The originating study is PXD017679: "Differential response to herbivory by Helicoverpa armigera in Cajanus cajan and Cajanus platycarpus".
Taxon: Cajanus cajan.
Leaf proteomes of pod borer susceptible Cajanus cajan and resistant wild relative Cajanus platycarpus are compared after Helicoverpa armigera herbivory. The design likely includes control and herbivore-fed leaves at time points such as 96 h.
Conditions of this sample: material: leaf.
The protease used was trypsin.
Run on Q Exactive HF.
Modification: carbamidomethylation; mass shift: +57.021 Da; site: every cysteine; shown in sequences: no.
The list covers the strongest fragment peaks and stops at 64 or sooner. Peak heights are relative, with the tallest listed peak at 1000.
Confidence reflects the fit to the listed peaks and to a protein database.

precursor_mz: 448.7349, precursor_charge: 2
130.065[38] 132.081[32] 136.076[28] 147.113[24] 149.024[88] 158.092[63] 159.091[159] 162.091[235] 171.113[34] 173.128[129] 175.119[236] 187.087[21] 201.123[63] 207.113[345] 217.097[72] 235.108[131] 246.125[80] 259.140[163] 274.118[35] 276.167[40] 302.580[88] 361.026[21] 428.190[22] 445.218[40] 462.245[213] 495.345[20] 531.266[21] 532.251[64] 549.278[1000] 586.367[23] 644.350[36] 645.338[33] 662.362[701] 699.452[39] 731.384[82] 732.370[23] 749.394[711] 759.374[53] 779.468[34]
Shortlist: {"FSLSWTR": "tentative", "FSISWTR": "tentative"}
Marked peaks, taking the likeliest candidate: 158.092 is y1-NH3; 159.091 is imm W; 173.128 is SL-CO internal; 175.119 is y1; 201.123 is SL internal; 207.113 is a2; 217.097 is b2-H2O; 235.108 is b2; 246.125 is SW-CO internal; 259.140 is y2-NH3; 274.118 is SW internal; 276.167 is y2; 445.218 is y3-NH3; 462.245 is y3; 531.266 is y4-H2O; 532.251 is y4-NH3; 549.278 is y4; 644.350 is y5-H2O; 645.338 is y5-NH3; 662.362 is y5; 731.384 is y6-H2O; 732.370 is y6-NH3; 749.394 is y6